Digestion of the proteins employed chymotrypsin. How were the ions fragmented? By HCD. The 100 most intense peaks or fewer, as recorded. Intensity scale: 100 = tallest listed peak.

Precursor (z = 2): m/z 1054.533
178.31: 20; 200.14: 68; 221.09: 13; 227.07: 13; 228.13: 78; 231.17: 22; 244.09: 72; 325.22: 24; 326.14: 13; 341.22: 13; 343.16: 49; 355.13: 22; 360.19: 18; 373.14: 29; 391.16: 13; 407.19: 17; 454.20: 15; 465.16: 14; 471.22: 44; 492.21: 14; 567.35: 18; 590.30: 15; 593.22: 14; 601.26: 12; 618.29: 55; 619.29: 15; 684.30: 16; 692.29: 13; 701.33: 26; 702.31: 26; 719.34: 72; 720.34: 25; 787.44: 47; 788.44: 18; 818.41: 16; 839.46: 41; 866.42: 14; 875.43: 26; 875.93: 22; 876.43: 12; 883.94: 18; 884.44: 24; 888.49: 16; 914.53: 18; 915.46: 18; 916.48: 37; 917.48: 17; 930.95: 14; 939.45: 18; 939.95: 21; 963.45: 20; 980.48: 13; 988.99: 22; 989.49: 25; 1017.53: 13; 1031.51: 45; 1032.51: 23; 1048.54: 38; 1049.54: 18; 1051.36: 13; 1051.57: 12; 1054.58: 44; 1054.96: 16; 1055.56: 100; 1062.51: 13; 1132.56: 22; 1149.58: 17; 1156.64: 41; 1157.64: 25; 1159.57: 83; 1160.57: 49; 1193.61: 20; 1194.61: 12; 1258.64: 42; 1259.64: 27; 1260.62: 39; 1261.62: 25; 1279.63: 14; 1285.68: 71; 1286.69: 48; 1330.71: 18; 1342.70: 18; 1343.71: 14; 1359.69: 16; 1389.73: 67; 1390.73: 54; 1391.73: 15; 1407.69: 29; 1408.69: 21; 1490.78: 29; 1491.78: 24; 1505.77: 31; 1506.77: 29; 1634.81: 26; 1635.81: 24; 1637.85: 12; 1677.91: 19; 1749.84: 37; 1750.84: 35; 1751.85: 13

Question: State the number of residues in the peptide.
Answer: 18 amino acid residues.

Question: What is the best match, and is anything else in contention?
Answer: NLDQFTPVKIEGYEDQVL
P(correct): 99%
Could also be: none

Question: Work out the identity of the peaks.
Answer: a(2) at 200.14; int(GY) at 221.09; b(2) at 228.13; y(2) at 231.17; int(DQ) at 244.09; int(PVK) at 325.22; b(3)-NH3 at 326.14; y(3)-H2O at 341.22; b(3) at 343.16; int(EDQ-H2O) at 355.13; int(EDQ) at 373.14; int(DQF) at 391.16; b(4)-NH3 at 454.20; int(GYED) at 465.16; b(4) at 471.22; int(DQFT) at 492.21; int(PVKIE) at 567.35; a(5) at 590.30; b(5)-NH3 at 601.26; b(5) at 618.29; b(5) 13C at 619.29; b(6)-H2O at 701.33; b(6)-NH3 at 702.31; b(6) at 719.34; b(6) 13C at 720.34; b(15)-H2O²⁺ at 866.42; b(15)²⁺ at 875.43; b(15)²⁺ 13C at 875.93; b(15)²⁺ 13C2 at 876.43; b(8) at 915.46; b(16)²⁺ at 939.45; b(16)²⁺ 13C at 939.95; b(17)-NH3²⁺ at 980.48; b(17)²⁺ at 988.99; b(17)²⁺ 13C at 989.49; b(10) at 1156.64; b(10) 13C at 1157.64; y(10) at 1193.61; y(10) 13C at 1194.61; b(11) at 1285.68; b(11) 13C at 1286.69; b(12) at 1342.70; b(12) 13C at 1343.71; y(12) at 1389.73; y(12) 13C at 1390.73; y(12) 13C2 at 1391.73; y(13) at 1490.78; y(13) 13C at 1491.78; b(13) at 1505.77; b(13) 13C at 1506.77; b(14) at 1634.81; b(14) 13C at 1635.81; y(14) at 1637.85; b(15) at 1749.84; b(15) 13C at 1750.84; b(15) 13C2 at 1751.85

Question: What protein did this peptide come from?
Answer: F-actin-capping protein subunit alpha-2 (CAPZA2, P47755), residues 58 to 75.